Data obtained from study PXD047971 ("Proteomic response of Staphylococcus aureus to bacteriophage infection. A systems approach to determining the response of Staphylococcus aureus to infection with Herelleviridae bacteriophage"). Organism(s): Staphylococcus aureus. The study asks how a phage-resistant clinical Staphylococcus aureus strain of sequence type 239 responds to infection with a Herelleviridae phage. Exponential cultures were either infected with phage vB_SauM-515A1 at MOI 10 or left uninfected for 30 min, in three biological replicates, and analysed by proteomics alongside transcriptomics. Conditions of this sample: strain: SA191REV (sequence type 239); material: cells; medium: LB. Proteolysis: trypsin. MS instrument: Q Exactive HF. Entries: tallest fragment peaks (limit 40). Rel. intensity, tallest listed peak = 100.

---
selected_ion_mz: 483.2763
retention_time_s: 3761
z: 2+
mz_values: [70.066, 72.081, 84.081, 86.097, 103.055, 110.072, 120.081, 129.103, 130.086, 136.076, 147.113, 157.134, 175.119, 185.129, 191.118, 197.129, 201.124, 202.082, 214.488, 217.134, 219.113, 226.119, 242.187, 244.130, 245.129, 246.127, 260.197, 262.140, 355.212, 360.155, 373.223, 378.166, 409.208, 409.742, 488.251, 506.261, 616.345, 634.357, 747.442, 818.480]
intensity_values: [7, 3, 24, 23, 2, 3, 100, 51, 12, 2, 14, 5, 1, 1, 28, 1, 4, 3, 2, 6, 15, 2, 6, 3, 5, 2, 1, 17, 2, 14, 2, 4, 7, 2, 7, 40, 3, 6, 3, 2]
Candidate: FALKPFDK
Certainty: secure
PTMs: none
Theoretical neutral mass: 964.5382 Da
Explained intensity: 93%
Bonds covered: 7 of 7
Neutral mass: 964.538 Da
Residues whose order the peaks leave open: none
Explained peaks: 120.081 = F immonium; 129.103 = y1-H2O; 506.261 = y4; 191.118 = a2; 84.081 = K-NH3 immonium; 86.097 = L/I immonium; 262.140 = y2; 219.113 = b2; 147.113 = y1; 360.155 = internal PFD; 130.086 = y1-NH3; 70.066 = P immonium; 488.251 = y4-H2O; 409.208 = y3; 634.357 = y5; 217.134 = internal PF-CO; 242.187 = internal LK; 157.134 = internal AL-CO; 245.129 = internal PF; 747.442 = y6; 244.130 = y2-H2O; 616.345 = y5-H2O; 818.480 = y7; 409.742 = y7²⁺; 373.223 = internal KPF; 185.129 = internal AL